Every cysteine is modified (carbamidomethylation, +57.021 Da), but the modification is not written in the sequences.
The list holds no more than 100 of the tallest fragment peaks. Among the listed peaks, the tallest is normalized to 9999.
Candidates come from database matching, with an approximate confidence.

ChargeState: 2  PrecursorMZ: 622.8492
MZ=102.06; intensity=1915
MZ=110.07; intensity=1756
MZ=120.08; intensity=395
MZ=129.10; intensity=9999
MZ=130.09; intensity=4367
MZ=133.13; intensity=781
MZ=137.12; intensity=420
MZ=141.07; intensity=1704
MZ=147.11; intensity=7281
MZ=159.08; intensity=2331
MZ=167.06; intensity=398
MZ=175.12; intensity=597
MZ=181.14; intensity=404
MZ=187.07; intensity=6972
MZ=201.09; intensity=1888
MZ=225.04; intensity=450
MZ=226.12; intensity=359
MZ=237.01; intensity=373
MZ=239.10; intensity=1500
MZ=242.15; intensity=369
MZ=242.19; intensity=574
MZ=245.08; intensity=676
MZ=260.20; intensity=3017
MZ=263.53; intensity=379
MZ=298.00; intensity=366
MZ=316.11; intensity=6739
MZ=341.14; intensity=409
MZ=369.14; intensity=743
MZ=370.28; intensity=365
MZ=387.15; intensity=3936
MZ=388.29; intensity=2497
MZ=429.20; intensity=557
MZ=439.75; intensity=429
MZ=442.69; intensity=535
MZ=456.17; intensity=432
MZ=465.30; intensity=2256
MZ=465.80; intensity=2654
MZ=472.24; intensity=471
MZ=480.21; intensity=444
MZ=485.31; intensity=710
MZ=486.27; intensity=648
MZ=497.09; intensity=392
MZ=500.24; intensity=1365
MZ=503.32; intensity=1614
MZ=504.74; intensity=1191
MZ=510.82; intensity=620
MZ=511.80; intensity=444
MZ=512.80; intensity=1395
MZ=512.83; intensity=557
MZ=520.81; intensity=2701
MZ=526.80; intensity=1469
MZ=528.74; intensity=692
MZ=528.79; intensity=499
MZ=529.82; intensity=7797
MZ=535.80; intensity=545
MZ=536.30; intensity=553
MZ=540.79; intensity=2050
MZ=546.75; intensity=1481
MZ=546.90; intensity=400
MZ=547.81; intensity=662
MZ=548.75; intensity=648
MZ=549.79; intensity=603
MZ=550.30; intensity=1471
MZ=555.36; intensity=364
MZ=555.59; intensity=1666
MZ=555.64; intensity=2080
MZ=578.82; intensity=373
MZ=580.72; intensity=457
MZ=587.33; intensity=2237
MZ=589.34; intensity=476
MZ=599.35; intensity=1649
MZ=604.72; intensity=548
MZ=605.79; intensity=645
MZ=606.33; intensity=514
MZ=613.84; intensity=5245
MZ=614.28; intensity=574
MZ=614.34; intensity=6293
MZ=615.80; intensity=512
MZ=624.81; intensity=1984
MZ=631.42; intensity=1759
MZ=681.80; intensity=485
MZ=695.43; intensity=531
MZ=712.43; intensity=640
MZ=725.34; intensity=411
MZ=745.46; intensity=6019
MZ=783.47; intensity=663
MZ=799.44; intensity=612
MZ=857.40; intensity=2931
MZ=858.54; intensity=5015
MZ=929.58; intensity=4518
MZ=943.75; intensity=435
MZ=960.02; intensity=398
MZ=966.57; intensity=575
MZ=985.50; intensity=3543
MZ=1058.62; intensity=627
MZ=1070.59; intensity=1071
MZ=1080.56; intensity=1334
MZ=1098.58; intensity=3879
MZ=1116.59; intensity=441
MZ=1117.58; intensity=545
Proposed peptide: ADEALNKDKIK
ID confidence: 0.99
Theoretical neutral mass: 1243.6772 Da
Precursor error: +5.3 ppm
Source protein: DNA mismatch repair protein Msh6 (MSH6, P52701)
Protein positions: 179-189
Measured neutral mass: 1243.684 Da
Residues whose order the peaks leave open: none
Identified fragments: 129.10 y1-H2O, 529.82 y9(2+), 147.11 y1, 187.07 b2, 316.11 b3, 614.34 precursor-H2O(2+) iso1, 745.46 y6, 613.84 precursor-H2O(2+), 858.54 y7, 929.58 y8, 130.09 y1-NH3, 387.15 b4, 1098.58 b10, 985.50 b9, 260.20 y2, 857.40 b8, 520.81 y9-H2O(2+), 465.80 y8(2+) iso1, 388.29 y3, 159.08 a2, 465.30 y8(2+), 587.33 y10(2+), 540.79 b10-H2O(2+), 102.06 E immonium, 201.09 int. EA, 631.42 y5, 503.32 y4, 500.24 b5, 1080.56 b10-H2O, 1070.59 a10, 369.14 b4-H2O, 485.31 y4-H2O, 245.08 int. DE, 486.27 int. NKDK, 1058.62 y9, 549.79 b10(2+), 242.19 y2-H2O, 614.28 b6, 429.20 int. DEAL, 472.24 a5, 725.34 b7-NH3, 578.82 y10-NH3(2+), 370.28 y3-H2O

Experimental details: The sample analysed here came from Homo sapiens. The study follows nerve growth factor (NGF)-induced TrkA signaling over time in human neuroblastoma SH-SY5Y cells with tetracycline-inducible TrkA expression. Triple SILAC-labelled cells were stimulated with NGF for different times and analysed at the phosphoproteome, interactome and proteome level, in biological replicates. Each run mixes three time points, one per SILAC label. Sample conditions: strain: SH-SY5Y; material: cells; genotype: tetracycline-inducible TrkA expression, induced; treatment: NGF, unstimulated control (SILAC mix); method: Q Exactive, triple SILAC labelling; extract: TrkA interactome pull-down; silac time points: 0, 5, 10 min. Digest: trypsin. MS/MS fragmentation: HCD.